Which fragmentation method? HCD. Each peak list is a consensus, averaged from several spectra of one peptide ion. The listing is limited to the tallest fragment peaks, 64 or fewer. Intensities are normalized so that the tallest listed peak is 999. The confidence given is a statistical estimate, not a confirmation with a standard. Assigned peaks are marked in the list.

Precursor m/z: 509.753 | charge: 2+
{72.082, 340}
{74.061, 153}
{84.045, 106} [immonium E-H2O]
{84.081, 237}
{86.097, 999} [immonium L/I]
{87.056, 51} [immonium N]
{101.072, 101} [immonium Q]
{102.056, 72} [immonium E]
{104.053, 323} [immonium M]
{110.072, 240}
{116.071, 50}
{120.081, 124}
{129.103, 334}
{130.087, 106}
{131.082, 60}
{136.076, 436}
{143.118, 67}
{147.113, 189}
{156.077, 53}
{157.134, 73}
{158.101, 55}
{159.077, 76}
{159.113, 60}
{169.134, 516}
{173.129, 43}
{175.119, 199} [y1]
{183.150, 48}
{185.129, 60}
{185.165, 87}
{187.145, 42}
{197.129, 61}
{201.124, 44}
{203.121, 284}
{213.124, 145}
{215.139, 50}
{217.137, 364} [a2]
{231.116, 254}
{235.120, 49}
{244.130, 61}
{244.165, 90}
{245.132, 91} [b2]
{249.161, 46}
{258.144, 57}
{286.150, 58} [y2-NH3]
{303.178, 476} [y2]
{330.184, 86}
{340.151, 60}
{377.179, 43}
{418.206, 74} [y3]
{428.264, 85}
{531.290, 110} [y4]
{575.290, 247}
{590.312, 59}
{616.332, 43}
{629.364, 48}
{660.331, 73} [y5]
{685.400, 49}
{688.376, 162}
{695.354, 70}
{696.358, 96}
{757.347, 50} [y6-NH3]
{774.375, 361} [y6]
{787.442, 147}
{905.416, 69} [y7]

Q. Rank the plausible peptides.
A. LMNELDQR
Estimated probability: 99%
Could also be: n/a

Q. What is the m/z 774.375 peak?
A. Peak m/z 774.375 -> y6: the last 6 residues (NELDQR), charge 1+.

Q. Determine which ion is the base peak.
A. For m/z 86.097, the assignment is immonium L/I: the immonium ion of leucine or isoleucine.

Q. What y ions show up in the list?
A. y1, y2, y3, y4, y5, y6 and y7.

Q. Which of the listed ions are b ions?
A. b2.